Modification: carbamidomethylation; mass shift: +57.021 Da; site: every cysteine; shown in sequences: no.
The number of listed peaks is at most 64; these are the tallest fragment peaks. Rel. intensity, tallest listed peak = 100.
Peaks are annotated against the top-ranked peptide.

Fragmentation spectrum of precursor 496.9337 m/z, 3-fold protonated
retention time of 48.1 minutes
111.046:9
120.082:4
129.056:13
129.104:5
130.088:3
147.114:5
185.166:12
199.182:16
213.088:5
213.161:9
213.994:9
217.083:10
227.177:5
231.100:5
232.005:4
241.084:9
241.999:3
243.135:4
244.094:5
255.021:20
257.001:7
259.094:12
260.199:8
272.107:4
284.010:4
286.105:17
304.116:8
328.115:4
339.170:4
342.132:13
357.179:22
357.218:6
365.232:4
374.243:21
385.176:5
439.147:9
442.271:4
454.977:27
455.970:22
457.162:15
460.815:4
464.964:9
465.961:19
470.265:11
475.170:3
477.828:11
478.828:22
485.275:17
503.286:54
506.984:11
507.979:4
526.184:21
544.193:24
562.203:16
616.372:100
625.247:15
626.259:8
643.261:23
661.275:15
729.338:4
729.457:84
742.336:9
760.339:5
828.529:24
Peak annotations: {"129.104": "y(1)-H2O", "130.088": "y(1)-NH3", "147.114": "y(1)", "185.166": "internal VL-CO", "199.182": "internal LI-CO", "213.161": "internal VL", "217.083": "internal TD", "227.177": "internal LI", "231.100": "a(2)", "241.084": "b(2)-H2O", "243.135": "internal IE", "244.094": "internal EN", "259.094": "b(2)", "260.199": "y(2)", "286.105": "internal TDS-H2O", "304.116": "internal TDS", "339.170": "internal IEN-H2O", "342.132": "b(3)-H2O", "357.179": "internal IEN", "357.218": "y(3)-NH3", "365.232": "y(6)++", "374.243": "y(3)", "457.162": "b(4)-H2O", "470.265": "internal LIEN", "475.170": "b(4)", "485.275": "y(4)-H2O", "503.286": "y(4)", "544.193": "b(5)-H2O", "562.203": "b(5)", "616.372": "y(5)", "643.261": "b(6)-H2O", "661.275": "b(6)", "729.457": "y(6)", "742.336": "b(7)-H2O", "760.339": "b(7)", "828.529": "y(7)"}
Putative peptide: EETDSVVLIENLK
Assignment confidence: near certain
PTMs: none
Formula: C64H109N15O25
Cleavages seen: 10 of 12
Residues whose order the peaks leave open: T3-D4

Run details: The sample comes from Homo sapiens. Proteins were proteolysed with trypsin. Fragmentation mode: HCD.